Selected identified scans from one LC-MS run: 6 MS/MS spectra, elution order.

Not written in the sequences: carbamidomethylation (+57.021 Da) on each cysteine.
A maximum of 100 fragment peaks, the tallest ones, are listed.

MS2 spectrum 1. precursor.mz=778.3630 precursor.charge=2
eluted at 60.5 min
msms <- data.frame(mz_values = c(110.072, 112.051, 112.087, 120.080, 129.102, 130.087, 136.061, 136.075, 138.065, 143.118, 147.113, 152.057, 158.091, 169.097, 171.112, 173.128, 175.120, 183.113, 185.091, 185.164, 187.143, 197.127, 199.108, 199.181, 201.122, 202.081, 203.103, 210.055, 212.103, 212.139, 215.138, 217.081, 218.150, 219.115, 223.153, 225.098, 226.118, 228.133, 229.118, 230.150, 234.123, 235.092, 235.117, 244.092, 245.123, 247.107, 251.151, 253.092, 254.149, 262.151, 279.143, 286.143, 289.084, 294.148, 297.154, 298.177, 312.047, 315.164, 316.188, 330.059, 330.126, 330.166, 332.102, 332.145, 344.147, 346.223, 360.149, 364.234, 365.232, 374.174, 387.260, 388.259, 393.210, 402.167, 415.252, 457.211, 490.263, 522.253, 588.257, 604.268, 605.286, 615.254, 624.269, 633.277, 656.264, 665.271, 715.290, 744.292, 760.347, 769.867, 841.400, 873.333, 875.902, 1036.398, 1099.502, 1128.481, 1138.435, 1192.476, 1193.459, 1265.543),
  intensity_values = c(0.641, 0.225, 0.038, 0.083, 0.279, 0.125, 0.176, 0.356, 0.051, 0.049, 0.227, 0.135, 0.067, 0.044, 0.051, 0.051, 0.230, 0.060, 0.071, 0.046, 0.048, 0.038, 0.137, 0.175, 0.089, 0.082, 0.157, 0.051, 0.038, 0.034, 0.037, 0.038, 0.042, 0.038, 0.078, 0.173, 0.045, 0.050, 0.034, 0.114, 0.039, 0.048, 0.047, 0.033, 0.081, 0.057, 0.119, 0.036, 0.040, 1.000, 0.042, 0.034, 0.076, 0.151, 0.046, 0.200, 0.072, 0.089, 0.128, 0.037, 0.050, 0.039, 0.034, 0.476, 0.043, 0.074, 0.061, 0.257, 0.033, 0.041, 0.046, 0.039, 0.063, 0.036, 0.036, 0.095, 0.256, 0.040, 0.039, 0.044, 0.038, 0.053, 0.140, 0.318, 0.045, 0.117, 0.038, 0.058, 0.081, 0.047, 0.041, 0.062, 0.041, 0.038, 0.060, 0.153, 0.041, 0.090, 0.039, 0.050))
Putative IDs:
1. LIHSENFEEYM[Oxidation]K: 0.99
Assigned peaks: 110.07: imm(H), 120.08: imm(F), 129.10: y1-H2O, 130.09: y1-NH3, 136.08: imm(Y), 147.11: y1, 199.18: a2, 230.15: y2-CH4SO, 294.15: y2, 346.22: b3-H2O, 364.23: b3, 393.21: y3-CH4SO, 457.21: y3, 522.25: y4-CH4SO, 633.28: y10-CH4SO²⁺, 656.26: y10-H2O²⁺, 665.27: y10²⁺, 715.29: y5, 1099.50: b9, 1128.48: y9-CH4SO, 1192.48: y9, 1265.54: y10-CH4SO

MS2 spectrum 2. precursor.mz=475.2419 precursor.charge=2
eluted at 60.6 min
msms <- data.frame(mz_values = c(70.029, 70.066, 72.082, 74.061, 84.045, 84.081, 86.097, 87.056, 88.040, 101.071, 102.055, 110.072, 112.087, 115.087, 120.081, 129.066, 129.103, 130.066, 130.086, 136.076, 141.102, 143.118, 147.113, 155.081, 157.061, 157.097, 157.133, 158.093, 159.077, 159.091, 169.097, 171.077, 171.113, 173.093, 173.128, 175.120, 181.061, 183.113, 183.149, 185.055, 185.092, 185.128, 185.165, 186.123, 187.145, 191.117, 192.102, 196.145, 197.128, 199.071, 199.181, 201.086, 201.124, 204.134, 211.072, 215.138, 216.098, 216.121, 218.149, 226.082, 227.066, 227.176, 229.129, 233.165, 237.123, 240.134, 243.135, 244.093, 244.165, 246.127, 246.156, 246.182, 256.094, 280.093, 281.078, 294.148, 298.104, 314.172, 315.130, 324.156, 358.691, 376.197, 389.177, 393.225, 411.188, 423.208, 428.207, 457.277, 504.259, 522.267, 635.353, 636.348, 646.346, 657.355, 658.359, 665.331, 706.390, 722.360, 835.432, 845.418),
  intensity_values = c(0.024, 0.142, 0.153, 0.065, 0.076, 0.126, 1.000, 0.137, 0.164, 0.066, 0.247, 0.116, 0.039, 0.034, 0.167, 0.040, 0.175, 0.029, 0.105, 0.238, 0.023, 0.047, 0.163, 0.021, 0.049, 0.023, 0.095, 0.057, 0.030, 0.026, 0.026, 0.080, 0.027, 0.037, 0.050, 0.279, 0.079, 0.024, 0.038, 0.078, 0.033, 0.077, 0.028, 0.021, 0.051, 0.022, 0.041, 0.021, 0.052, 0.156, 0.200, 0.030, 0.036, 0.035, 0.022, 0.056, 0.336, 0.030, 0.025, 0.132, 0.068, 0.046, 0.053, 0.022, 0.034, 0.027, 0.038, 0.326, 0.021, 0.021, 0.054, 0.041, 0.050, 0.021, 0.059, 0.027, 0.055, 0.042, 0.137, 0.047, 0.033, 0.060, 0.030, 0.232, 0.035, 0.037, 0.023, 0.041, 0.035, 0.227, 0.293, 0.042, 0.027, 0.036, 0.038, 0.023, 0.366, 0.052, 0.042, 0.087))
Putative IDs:
1. NEALEFAR: 0.99
Assigned peaks: 84.05: imm(E-H2O), 86.10: imm(L/I), 87.06: a1, 102.06: imm(E), 112.09: imm(R-NH3), 120.08: imm(F), 157.13: internal AL-CO, 158.09: y1-NH3, 173.09: internal EA-CO, 175.12: y1, 185.13: internal AL, 201.09: internal EA, 215.14: internal LE-CO, 216.10: a2, 226.08: b2-H2O, 227.07: b2-NH3, 229.13: y2-NH3, 243.14: internal LE, 244.09: b2, 246.16: y2, 298.10: b3-NH3, 314.17: internal EAL, 315.13: b3, 376.20: y3-NH3, 393.23: y3, 411.19: b4-NH3, 504.26: y4-H2O, 522.27: y4, 635.35: y5, 706.39: y6, 835.43: y7

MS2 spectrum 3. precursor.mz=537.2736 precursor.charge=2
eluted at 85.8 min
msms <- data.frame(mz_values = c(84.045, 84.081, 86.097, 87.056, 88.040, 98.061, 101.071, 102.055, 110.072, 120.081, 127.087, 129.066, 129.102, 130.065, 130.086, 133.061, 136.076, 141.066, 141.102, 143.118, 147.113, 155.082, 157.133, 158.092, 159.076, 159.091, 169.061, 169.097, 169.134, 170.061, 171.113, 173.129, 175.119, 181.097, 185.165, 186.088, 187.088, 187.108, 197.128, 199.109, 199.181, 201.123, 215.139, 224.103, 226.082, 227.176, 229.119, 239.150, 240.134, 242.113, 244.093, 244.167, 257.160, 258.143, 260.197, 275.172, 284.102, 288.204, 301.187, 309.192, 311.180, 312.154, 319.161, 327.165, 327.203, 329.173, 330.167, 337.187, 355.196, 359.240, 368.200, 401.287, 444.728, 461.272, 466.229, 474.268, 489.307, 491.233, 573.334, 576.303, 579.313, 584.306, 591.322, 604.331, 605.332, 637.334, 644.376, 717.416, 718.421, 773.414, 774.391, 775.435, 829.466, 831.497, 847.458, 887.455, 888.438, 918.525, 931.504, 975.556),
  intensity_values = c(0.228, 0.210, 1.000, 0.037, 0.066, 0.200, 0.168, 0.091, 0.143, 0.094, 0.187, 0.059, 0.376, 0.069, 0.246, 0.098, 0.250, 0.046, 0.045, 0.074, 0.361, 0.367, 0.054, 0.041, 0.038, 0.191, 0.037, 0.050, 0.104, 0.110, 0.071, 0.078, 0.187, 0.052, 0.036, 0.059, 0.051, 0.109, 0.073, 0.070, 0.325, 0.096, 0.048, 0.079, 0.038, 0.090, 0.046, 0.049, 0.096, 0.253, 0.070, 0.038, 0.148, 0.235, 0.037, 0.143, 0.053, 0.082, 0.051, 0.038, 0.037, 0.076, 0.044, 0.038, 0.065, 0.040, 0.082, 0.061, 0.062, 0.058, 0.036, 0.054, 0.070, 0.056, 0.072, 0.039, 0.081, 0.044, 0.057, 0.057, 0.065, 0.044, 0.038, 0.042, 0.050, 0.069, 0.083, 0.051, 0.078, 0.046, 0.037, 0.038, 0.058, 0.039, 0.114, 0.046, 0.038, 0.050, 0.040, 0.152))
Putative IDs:
1. WNEAGDLLR: 0.99
Assigned peaks: 84.05: imm(E-H2O), 86.10: imm(L/I), 87.06: imm(N), 88.04: imm(D), 102.06: imm(E), 158.09: y1-NH3, 159.09: imm(W), 175.12: y1, 284.10: b2-NH3, 288.20: y2, 401.29: y3, 573.33: y5, 644.38: y6, 773.41: y7, 887.46: y8

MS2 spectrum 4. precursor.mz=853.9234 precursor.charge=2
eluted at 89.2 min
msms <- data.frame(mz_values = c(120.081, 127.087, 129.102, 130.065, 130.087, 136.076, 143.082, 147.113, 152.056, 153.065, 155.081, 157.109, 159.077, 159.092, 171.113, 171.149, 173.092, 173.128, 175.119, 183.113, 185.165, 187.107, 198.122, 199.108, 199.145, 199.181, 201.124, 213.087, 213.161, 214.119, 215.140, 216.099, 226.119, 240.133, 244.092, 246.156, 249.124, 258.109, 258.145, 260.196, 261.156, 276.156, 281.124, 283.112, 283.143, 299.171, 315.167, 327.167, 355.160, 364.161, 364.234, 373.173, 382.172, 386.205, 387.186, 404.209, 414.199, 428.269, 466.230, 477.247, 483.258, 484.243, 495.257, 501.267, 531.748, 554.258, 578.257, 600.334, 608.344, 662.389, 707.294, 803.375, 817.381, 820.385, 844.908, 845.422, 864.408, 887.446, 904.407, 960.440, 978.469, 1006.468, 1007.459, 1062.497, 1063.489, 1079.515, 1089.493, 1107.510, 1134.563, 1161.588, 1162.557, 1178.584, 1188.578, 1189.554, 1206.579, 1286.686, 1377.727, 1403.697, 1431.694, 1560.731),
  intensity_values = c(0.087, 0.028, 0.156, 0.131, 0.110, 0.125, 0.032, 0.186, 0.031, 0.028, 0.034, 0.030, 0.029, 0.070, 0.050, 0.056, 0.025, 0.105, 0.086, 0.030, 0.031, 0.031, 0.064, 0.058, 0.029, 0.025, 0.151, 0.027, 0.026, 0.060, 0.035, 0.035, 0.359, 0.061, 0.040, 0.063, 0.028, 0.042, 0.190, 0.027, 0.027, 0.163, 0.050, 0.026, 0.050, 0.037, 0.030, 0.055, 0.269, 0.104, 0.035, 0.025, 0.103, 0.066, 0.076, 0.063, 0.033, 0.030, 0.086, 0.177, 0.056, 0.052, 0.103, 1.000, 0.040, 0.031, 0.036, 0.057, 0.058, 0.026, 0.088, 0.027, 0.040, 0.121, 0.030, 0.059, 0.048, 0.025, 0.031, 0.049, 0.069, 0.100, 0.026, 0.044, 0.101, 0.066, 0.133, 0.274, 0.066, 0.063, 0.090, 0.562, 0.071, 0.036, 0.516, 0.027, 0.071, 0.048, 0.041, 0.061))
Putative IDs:
1. RYEEELWTVPQEK: 0.99
Assigned peaks: 129.10: y1-H2O, 130.09: y1-NH3, 136.08: imm(Y), 147.11: y1, 159.09: imm(W), 173.13: internal TV-CO, 183.11: internal TV-H2O, 198.12: internal PQ-CO, 201.12: internal TV, 226.12: internal PQ, 258.11: internal QE, 258.15: y2-H2O, 276.16: y2, 355.16: internal PQE, 386.21: y3-H2O, 387.19: y3-NH3, 404.21: y3, 483.26: y4-H2O, 484.24: y4-NH3, 501.27: y4, 554.26: b8²⁺, 578.26: b4, 600.33: y5, 707.29: b5, 820.39: b6, 978.47: a7, 1006.47: b7, 1079.52: a8, 1089.49: b8-H2O, 1107.51: b8, 1178.58: a9, 1188.58: b9-H2O, 1189.55: b9-NH3, 1206.58: b9, 1403.70: a11, 1431.69: b11, 1560.73: b12

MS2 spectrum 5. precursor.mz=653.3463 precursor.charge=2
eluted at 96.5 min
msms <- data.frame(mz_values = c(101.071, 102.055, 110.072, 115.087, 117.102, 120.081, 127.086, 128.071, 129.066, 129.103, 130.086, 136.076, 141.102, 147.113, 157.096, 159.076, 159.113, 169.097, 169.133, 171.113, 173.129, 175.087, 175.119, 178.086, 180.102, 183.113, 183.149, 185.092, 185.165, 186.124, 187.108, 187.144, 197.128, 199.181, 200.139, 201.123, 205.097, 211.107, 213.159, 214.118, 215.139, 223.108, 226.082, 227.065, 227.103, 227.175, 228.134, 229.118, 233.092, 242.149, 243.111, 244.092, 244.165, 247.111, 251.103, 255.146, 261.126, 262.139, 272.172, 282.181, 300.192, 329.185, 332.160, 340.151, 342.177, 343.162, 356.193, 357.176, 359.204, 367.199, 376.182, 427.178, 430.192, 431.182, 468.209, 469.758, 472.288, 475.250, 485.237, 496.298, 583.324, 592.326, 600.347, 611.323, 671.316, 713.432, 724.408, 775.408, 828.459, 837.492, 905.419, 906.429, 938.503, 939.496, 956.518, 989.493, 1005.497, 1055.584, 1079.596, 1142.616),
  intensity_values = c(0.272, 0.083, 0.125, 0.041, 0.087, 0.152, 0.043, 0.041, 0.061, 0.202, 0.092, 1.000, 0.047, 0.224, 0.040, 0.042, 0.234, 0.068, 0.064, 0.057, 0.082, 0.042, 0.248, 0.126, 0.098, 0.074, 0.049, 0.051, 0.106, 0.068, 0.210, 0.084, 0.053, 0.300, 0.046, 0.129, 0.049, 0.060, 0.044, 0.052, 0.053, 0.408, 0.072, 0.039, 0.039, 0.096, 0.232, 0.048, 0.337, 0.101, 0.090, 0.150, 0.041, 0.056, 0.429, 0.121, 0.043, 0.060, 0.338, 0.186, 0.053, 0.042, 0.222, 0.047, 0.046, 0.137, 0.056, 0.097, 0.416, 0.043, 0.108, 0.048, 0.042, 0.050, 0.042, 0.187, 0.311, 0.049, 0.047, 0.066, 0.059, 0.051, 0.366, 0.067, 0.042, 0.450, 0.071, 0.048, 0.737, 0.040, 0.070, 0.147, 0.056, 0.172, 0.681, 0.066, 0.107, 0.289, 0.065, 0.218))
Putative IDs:
1. YSVQDLQLSPR: 0.99
Assigned peaks: 101.07: imm(Q), 136.08: imm(Y), 157.10: internal SP-CO, 173.13: internal LS-CO, 175.12: y1, 183.11: internal LS-H2O, 185.09: internal SP, 200.14: internal VQ-CO, 201.12: internal LS, 223.11: a2, 228.13: internal VQ, 229.12: internal DL, 233.09: b2-H2O, 242.15: internal LQ, 244.09: internal QD, 251.10: b2, 255.15: y2-NH3, 272.17: y2, 332.16: b3-H2O, 342.18: y3-NH3, 343.16: internal VQD, 357.18: internal QDL, 359.20: y3, 430.19: internal SVQD, 469.76: y8-H2O²⁺, 472.29: y4, 485.24: internal QDLQ, 583.32: y5-NH3, 600.35: y5, 713.43: y6, 828.46: y7, 938.50: y8-H2O, 939.50: y8-NH3, 956.52: y8, 1055.58: y9, 1142.62: y10
Likely interfering peptide: VSIVSLDDVNDK, charge 2, m/z 652.34; its peaks: 147.11: y1, 187.11: b2, 262.14: y2, 300.19: b3, 376.18: y3, 475.25: y4, 905.42: y8

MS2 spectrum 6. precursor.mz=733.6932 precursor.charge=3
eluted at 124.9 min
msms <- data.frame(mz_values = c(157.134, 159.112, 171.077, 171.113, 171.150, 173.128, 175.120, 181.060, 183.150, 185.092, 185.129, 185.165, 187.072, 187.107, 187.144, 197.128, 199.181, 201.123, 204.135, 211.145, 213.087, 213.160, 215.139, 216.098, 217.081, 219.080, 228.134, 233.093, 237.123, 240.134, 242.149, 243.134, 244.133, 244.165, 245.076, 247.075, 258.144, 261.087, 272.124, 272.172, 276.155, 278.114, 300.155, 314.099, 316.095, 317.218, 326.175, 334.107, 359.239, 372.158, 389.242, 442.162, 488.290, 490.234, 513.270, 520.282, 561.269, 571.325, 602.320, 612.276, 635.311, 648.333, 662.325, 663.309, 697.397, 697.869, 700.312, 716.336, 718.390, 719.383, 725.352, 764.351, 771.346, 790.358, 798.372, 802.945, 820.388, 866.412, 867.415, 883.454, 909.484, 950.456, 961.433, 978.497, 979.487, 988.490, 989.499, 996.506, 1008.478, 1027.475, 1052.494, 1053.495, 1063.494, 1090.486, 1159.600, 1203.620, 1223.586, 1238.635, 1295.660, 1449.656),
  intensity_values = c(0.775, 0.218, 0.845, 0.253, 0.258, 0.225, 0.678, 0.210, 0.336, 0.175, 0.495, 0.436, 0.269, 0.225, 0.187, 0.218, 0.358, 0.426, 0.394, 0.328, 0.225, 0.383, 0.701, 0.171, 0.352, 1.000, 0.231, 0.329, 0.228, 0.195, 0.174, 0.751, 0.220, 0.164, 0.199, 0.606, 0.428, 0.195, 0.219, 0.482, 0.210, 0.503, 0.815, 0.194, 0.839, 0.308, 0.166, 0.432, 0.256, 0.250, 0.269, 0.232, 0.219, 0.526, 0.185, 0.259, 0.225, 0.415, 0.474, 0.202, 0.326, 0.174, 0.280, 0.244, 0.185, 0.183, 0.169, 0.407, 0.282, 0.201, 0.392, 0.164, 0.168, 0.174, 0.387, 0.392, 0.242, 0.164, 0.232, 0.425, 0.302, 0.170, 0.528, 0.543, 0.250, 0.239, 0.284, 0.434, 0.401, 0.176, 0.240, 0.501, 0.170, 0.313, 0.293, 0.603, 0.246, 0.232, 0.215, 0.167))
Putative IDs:
1. ALIERNPDSLEYYDMLEK: 0.99
Assigned peaks: 157.13: a2, 185.13: b2, 258.14: y2-H2O, 276.16: y2, 389.24: y3, 520.28: y4, 635.31: y5, 697.40: b6, 798.37: y6, 909.48: b8, 961.43: y7, 978.50: b9-H2O, 979.49: b9-NH3, 996.51: b9, 1090.49: y8, 1238.64: b11
Likely interfering peptide: IEGLGEM[Oxidation]FPDALR, charge 2, m/z 732.36; its peaks: 175.12: y1, 243.13: b2, 300.16: b3, 359.24: y3, 571.33: y5, 718.39: y6

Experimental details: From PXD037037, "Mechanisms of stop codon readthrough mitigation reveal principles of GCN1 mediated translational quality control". Species in the dataset: Caenorhabditis elegans and Homo sapiens. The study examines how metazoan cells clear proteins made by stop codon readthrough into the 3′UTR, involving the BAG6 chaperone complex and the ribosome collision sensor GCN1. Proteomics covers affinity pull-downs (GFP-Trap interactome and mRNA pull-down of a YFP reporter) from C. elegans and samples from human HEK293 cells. Digestion enzyme: trypsin. These are HCD spectra acquired on Q Exactive HF.